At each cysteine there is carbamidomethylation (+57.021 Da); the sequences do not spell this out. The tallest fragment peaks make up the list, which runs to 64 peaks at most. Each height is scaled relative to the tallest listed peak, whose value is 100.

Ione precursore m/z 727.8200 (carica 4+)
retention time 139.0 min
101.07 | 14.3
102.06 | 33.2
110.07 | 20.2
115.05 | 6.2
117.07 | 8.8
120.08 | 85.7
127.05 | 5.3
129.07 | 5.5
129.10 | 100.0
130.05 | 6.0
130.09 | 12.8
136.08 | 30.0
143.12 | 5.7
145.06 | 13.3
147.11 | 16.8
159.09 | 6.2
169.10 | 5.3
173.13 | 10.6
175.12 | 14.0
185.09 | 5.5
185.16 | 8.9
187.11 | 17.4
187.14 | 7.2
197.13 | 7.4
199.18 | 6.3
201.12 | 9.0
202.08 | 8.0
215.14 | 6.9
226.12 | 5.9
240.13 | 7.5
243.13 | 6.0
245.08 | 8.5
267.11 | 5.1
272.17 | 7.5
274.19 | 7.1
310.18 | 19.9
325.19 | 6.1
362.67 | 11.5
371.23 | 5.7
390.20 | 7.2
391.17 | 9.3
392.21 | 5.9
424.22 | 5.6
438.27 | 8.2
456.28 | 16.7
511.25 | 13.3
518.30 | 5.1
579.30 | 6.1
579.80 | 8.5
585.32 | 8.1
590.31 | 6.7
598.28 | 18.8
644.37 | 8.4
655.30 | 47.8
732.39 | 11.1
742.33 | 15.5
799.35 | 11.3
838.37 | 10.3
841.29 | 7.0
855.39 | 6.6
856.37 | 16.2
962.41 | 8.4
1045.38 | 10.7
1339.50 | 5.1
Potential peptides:
1. DVKLEFFGFEDHETGGDEGGSGSSNYK - confident, 99%
Modifications: none; Chemical formula: C126H178N32O48; Precursor mass error: +1.3 ppm; Share of listed intensity explained: 76%; From protein: Wings apart-like protein homolog (WAPL, Q7Z5K2); Species: Homo sapiens; Stretches of unproven order: D1-L4, F7-D17
Fragment annotation:
m/z 147.11: y1
m/z 310.18: y2
m/z 424.22: y3
m/z 511.25: y4
m/z 598.28: y5
m/z 655.30: y6
m/z 742.33: y7
m/z 799.35: y8
m/z 856.37: y9
m/z 456.28: b4
m/z 585.32: b5
m/z 732.39: b6
m/z 962.41: b17^2+
m/z 129.10: y1-H2O
m/z 130.09: y1-NH3
m/z 362.67: y7-H2O^2+
m/z 391.17: y8-H2O^2+
m/z 838.37: y9-H2O
m/z 325.19: b3-H2O
m/z 438.27: b4-H2O
m/z 187.11: a2
m/z 115.05: GG internal
m/z 117.07: GS-CO internal
m/z 127.05: GS-H2O internal
m/z 145.06: GS internal
m/z 202.08: SN internal
m/z 215.14: LE-CO internal
m/z 243.13: LE internal
m/z 245.08: ED internal
m/z 267.11: HE internal
m/z 371.23: KLE internal
m/z 390.20: LEF internal
m/z 518.30: KLEF internal
m/z 102.06: imm. E
m/z 110.07: imm. H
m/z 120.08: imm. F
m/z 136.08: imm. Y

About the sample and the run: The sample analysed here came from Homo sapiens. Sample details: material: peripheral blood mononuclear cells; treatment: inflammatory stimulation plus dexamethasone; extract: nuclear proteins; method: Q Exactive LC-MS/MS. The peptides come from proteins digested with trypsin. Peptides were fragmented with HCD.